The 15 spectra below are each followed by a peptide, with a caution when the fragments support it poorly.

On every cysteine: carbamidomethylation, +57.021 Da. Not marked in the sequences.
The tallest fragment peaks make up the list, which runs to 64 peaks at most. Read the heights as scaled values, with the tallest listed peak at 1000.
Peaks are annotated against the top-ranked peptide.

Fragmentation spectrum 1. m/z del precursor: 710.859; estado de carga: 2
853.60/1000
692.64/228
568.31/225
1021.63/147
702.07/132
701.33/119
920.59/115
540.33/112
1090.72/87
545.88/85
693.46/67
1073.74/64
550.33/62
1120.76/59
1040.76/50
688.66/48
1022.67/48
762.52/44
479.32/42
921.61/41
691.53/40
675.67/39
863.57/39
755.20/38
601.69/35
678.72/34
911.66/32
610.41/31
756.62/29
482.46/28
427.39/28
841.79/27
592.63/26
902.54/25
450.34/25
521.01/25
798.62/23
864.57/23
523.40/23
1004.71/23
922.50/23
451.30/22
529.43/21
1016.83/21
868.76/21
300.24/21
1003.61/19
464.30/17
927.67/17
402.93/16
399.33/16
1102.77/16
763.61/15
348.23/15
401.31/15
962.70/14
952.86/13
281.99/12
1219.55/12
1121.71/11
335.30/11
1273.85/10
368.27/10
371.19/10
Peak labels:
756.62	y7
853.60	y8
1016.83	y9
568.31	b5
762.52	b7
863.57	b8
1090.72	b10
550.33	b5-H2O
540.33	a5
702.07	precursor-H2O^2
763.61	b7 iso1
864.57	b8 iso1
Best candidate: FAEGYPPTINSPK
Probability correct: 99%
Modifications: none; Elemental formula: C66H97N15O20; Intensity explained: 48%; Bonds covered: 6 of 12

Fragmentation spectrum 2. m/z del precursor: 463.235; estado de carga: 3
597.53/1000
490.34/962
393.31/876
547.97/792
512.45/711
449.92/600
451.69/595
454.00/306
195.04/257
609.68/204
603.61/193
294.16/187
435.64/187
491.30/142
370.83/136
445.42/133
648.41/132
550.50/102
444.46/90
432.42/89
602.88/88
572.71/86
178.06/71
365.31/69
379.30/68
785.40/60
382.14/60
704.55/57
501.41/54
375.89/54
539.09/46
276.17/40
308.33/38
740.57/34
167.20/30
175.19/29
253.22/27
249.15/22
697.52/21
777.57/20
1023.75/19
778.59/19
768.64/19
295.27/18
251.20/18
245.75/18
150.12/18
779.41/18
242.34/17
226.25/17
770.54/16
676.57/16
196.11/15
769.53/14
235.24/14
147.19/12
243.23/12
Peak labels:
175.19	y1
393.31	y3
490.34	y4
603.61	y5
740.57	y6
370.83	y6^2
435.64	y7^2
512.45	y9^2
547.97	y10^2
597.53	y11^2
195.04	b2
294.16	b3
365.31	b4
648.41	b7
785.40	b8
449.92	b9^2
539.09	y10-H2O^2
276.17	b3-H2O
501.41	b6-H2O
167.20	a2
444.46	y12^3 or b5-H2O
491.30	y4 iso1
Best candidate: GHVAPGEHLPSMR
Probability correct: 99%
Modifications: none; Elemental formula: C59H94N20O17S; Intensity explained: 74%; Bonds covered: 9 of 12

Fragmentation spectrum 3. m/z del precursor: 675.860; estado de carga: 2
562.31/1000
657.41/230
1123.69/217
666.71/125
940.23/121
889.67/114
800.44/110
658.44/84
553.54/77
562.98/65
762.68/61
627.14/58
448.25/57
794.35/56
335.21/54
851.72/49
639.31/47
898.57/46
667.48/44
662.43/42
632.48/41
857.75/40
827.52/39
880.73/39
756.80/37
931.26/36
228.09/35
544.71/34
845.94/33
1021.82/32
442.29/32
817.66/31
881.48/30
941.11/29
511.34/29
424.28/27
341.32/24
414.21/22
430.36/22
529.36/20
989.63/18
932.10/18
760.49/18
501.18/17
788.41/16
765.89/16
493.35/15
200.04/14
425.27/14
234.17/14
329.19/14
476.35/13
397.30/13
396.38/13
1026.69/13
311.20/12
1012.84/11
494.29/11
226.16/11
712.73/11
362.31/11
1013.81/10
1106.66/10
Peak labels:
562.31	y5
827.52	y7
898.57	y8
1123.69	y10
228.09	b2
666.71	precursor-H2O^2
Best candidate: NIPQAHQSLTNK
Probability correct: 99%
Modifications: none; Elemental formula: C57H95N19O19; Intensity explained: 41%; Bonds covered: 4 of 11

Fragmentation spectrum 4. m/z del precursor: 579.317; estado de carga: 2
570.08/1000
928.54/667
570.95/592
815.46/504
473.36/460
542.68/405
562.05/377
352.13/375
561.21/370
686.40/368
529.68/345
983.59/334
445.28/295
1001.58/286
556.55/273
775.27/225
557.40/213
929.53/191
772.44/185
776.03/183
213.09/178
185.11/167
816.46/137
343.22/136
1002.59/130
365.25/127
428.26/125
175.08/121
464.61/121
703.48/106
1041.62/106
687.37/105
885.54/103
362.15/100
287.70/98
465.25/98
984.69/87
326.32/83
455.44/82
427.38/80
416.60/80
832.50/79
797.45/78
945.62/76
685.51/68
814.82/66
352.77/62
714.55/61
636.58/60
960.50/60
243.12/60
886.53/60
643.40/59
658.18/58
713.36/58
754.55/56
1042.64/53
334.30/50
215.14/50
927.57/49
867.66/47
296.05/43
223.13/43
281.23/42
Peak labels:
175.08	y1
445.28	y3
287.70	y4^2
703.48	y5
352.13	y5^2
832.50	y6
945.62	y7
473.36	y7^2
529.68	y8^2
213.09	b2
326.32	b3
455.44	b4
713.36	b6
983.59	b8
428.26	y3-NH3
927.57	y7-H2O
1041.62	y8-NH3
185.11	a2
427.38	y3-H2O or a4
570.08	precursor-H2O^2
984.69	b8 iso1
1042.64	y8-NH3 iso1
Best candidate: VLLEEENRR
Probability correct: 50%
Lower-ranked matches: VILEEENRR (50%)

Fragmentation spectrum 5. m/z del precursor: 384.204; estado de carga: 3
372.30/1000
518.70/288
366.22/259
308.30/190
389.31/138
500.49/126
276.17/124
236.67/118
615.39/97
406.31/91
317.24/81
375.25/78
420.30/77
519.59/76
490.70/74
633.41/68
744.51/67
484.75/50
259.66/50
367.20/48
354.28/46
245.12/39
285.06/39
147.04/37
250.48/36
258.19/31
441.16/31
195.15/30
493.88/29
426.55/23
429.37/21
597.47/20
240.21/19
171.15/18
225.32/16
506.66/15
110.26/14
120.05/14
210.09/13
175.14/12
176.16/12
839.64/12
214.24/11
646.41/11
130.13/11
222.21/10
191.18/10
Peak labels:
147.04	y1
276.17	y2
389.31	y3
195.15	y3^2
372.30	y3-NH3
744.51	b6-H2O
429.37	b7-H2O^2
493.88	b8-H2O^2
308.30	b5-H2O^2 or y5-H2O^2
317.24	y5^2 or b5^2
500.49	b4-H2O or y4-H2O
615.39	b5-H2O or y5-H2O
Best candidate: EKFLDELEK
Probability correct: 99%
Modifications: none; Elemental formula: C52H83N11O18; Intensity explained: 53%; Bonds covered: 3 of 8

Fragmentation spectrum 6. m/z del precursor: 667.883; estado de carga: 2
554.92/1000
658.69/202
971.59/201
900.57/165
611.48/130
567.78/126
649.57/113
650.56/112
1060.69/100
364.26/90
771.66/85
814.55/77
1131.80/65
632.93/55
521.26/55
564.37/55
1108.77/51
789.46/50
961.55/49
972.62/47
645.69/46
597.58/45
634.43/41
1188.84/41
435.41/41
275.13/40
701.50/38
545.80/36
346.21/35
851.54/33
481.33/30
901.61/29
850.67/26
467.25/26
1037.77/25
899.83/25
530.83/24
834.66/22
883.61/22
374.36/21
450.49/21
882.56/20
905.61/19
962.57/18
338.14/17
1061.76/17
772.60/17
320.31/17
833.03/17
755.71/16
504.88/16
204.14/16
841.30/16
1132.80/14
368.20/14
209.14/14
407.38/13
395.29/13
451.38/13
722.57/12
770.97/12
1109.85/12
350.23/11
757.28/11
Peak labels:
275.13	y3
374.36	y4
521.26	y5
634.43	y6
771.66	y7
900.57	y8
971.59	y9
1108.77	y10
554.92	y10^2
611.48	y11^2
364.26	b3
435.41	b4
564.37	b5
701.50	b6
814.55	b7
961.55	b8
1060.69	b9
1131.80	b10
1188.84	b11
882.56	y8-H2O
883.61	y8-NH3
346.21	b3-H2O
658.69	precursor-H2O^2
772.60	y7 iso1
901.61	y8 iso1
962.57	b8 iso1
972.62	y9 iso1
1061.76	b9 iso1
1109.85	y10 iso1
1132.80	b10 iso1
Best candidate: ILHAEHIFVAGK
Probability correct: 99%
Modifications: none; Elemental formula: C63H99N17O15; Intensity explained: 72%; Bonds covered: 11 of 11

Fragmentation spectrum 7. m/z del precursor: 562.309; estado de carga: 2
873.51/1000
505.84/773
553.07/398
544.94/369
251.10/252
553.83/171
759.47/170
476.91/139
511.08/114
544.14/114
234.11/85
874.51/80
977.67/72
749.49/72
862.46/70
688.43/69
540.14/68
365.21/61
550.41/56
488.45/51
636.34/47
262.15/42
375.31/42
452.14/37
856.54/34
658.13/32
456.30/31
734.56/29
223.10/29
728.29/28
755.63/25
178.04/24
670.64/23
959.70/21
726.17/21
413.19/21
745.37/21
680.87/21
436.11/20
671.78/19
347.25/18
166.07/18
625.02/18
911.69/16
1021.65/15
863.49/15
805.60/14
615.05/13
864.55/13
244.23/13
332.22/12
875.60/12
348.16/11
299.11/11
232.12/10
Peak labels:
262.15	y2
375.31	y3
488.45	y4
688.43	y6
759.47	y7
873.51	y8
505.84	y9^2
251.10	b2
365.21	b3
636.34	b6
749.49	b7
862.46	b8
977.67	b9
856.54	y8-NH3
234.11	b2-NH3
347.25	b3-H2O
553.07	precursor-H2O^2
863.49	b8 iso1
874.51	y8 iso1
Best candidate: IHNAEALLDK
Probability correct: 99%
Modifications: none; Elemental formula: C49H82N14O16; Intensity explained: 68%; Bonds covered: 8 of 9

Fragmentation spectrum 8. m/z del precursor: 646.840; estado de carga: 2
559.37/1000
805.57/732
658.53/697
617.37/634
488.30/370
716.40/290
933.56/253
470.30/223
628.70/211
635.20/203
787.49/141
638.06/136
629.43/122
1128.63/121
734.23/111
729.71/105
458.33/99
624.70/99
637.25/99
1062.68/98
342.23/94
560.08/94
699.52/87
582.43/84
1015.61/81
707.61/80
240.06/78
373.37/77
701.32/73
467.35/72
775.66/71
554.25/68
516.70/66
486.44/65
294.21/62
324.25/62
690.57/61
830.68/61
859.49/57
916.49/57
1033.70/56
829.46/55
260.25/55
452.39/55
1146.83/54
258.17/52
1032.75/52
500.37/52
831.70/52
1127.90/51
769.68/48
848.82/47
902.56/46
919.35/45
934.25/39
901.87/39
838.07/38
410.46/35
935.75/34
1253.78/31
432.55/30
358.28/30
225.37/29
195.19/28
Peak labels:
260.25	y2
373.37	y3
559.37	y5
658.53	y6
805.57	y7
933.56	y8
467.35	y8^2
1062.68	y9
582.43	y10^2
635.20	b5
734.23	b6
1033.70	b9
916.49	y8-NH3
458.33	y8-H2O^2
342.23	b3-H2O
617.37	b5-H2O
716.40	b6-H2O
902.56	b8-H2O
1015.61	b9-H2O
1128.63	b10-H2O
470.30	b4-H2O or y4-H2O
488.30	b4 or y4
787.49	b7-H2O or y7-H2O
638.06	precursor-H2O^2
Best candidate: ETEQFVADLIK
Probability correct: 99%
Modifications: none; Elemental formula: C58H93N13O20; Intensity explained: 69%; Bonds covered: 8 of 10

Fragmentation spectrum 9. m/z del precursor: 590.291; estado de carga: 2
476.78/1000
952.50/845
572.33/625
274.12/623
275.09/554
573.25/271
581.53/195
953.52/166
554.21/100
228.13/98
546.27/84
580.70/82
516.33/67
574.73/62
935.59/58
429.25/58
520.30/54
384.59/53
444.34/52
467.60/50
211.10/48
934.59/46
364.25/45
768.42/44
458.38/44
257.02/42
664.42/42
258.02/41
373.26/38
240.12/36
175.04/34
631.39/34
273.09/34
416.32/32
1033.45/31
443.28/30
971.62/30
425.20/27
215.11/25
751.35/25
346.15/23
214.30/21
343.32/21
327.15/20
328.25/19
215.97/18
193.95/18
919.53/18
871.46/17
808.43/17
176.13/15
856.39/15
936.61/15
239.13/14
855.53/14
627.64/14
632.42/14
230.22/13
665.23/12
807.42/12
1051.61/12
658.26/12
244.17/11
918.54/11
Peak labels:
429.25	y4
516.33	y5
631.39	y6
768.42	y7
952.50	y9
476.78	y9^2
228.13	b2
664.42	b6
1033.45	b10
934.59	y9-H2O
211.10	b2-NH3
581.53	precursor-H2O^2
632.42	y6 iso1
665.23	b6 iso1
953.52	y9 iso1
Best candidate: VQPSHDSPANK
Probability correct: 99%
Modifications: none; Elemental formula: C49H78N16O18; Intensity explained: 44%; Bonds covered: 6 of 10

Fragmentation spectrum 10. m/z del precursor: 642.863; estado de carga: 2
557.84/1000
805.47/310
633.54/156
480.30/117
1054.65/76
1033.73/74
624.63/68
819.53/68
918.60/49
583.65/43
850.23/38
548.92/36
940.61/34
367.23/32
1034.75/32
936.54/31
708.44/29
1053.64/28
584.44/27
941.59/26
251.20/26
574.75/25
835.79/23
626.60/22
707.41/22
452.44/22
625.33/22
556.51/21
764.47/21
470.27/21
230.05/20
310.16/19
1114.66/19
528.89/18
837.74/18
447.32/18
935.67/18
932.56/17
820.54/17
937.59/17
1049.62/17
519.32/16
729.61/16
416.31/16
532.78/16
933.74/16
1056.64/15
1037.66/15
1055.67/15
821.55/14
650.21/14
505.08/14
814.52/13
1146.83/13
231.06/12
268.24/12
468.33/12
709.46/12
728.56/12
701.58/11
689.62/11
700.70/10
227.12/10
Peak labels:
708.44	y6
805.47	y7
918.60	y8
557.84	y10^2
367.23	b4
480.30	b5
940.61	b9
251.20	b3-NH3
452.44	a5
633.54	precursor-H2O^2
709.46	y6 iso1
941.59	b9 iso1
Best candidate: GLPVIPEAYTPK
Probability correct: 99%
Modifications: none; Elemental formula: C61H97N13O17; Intensity explained: 61%; Bonds covered: 5 of 11

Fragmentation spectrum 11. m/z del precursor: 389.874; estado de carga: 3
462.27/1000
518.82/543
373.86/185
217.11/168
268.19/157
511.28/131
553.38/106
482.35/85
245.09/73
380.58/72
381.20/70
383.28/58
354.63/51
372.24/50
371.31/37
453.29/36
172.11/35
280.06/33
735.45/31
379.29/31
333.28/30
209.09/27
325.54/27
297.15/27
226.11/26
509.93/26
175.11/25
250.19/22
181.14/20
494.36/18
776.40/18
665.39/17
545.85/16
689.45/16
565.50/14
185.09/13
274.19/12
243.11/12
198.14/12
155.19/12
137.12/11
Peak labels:
689.45	y6
462.27	y8^2
518.82	y9^2
245.09	b2
665.39	b6
333.28	b6^2
511.28	b9^2
453.29	y8-H2O^2
217.11	a2
Best candidate: MLFSGEEVKK
Probability correct: 99%
Modifications: none; Elemental formula: C52H86N12O16S; Intensity explained: 60%; Bonds covered: 5 of 9

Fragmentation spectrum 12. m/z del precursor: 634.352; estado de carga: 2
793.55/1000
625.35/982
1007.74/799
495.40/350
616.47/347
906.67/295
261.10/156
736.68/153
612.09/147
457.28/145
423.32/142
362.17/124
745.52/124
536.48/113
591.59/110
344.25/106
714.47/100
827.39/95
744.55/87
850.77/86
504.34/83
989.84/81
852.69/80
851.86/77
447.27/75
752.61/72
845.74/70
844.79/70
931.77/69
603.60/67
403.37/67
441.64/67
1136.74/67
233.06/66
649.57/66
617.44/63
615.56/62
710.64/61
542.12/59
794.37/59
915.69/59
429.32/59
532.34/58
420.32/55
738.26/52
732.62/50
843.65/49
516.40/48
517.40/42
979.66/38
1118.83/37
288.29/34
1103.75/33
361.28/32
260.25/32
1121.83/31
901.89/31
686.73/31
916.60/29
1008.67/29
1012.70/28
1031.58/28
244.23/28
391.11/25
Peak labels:
260.25	y2
423.32	y3
536.48	y4
649.57	y5
736.68	y6
793.55	y7
906.67	y8
1007.74	y9
1136.74	y10
261.10	b2
362.17	b3
532.34	b5
495.40	y9-H2O^2
344.25	b3-H2O
457.28	b4-H2O
714.47	b7-H2O
1103.75	b10-H2O
447.27	a4
504.34	a5 or y9^2
625.35	precursor-H2O^2
794.37	y7 iso1
Best candidate: METIGSIIYLK
Probability correct: 99%
Modifications: none; Elemental formula: C58H98N12O17S; Intensity explained: 63%; Bonds covered: 9 of 10

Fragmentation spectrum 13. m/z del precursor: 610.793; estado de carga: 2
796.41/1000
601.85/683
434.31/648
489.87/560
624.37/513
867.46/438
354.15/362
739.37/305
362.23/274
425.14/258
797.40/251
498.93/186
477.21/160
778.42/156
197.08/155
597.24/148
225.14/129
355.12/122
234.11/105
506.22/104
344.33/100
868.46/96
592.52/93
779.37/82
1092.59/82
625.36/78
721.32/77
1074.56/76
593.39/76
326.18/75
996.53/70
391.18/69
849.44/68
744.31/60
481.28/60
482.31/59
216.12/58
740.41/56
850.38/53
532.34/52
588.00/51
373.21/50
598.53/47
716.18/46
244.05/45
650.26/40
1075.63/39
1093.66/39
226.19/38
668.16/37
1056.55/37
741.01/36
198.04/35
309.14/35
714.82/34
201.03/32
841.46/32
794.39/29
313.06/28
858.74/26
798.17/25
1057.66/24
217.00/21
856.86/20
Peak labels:
234.11	y2
362.23	y3
477.21	y4
624.37	y5
739.37	y6
796.41	y7
867.46	y8
434.31	y8^2
996.53	y9
498.93	y9^2
225.14	b2
354.15	b3
425.14	b4
597.24	b6
744.31	b7
1074.56	b10
216.12	y2-H2O
721.32	y6-H2O
778.42	y7-H2O
849.44	y8-H2O
489.87	y9-H2O^2
1092.59	y10-NH3
841.46	b8-H2O
1056.55	b10-H2O
197.08	a2
326.18	a3
601.85	precursor-H2O^2
355.12	b3 iso1
625.36	y5 iso1
740.41	y6 iso1
797.40	y7 iso1
868.46	y8 iso1
1057.66	b10-H2O iso1
1075.63	b10 iso1
1093.66	y10-NH3 iso1
Best candidate: [Gln->pyro-Glu]-QIEAGDFDKSK
Probability correct: 99%
Modifications: cyclisation to pyroglutamate on the N-terminus; Elemental formula: C53H81N13O20; Intensity explained: 84%; Bonds covered: 9 of 10

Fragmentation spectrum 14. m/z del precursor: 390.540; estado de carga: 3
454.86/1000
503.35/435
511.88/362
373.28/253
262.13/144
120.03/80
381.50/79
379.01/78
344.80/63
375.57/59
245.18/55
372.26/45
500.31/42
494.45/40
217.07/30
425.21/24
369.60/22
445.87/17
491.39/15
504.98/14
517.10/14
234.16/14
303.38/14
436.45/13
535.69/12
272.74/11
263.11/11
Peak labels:
344.80	y7^2
373.28	y8^2
454.86	y9^2
511.88	y10^2
262.13	b2
425.21	b3
245.18	b2-NH3
Best candidate: FNYGGSGALRK
Probability correct: 99%
Modifications: none; Elemental formula: C52H80N16O15; Intensity explained: 65%; Bonds covered: 4 of 10

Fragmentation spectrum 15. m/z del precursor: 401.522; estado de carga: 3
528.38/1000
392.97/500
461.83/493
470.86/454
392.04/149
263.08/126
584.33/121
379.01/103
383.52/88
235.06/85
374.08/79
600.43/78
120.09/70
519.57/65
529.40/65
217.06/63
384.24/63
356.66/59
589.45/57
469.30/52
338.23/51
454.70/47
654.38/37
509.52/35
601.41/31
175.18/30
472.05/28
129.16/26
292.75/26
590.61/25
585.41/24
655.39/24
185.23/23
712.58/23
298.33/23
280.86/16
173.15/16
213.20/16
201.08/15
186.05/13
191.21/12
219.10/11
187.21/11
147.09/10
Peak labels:
175.18	y1
338.23	y2
469.30	y3
584.33	y4
292.75	y4^2
356.66	y5^2
470.86	y7^2
528.38	y8^2
263.08	b2
392.04	b3
461.83	y7-H2O^2
374.08	b3-H2O
235.06	a2 or y3^2
585.41	y4 iso1
Best candidate: FDEVKDMYR
Probability correct: 99%
Modifications: none; Elemental formula: C53H79N13O17S; Intensity explained: 63%; Bonds covered: 8 of 8

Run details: This one is from Staphylococcus aureus subsp. aureus str. Newman. Cleaved with trypsin. Fragment masses are of low resolution, good to about 0.5 m/z.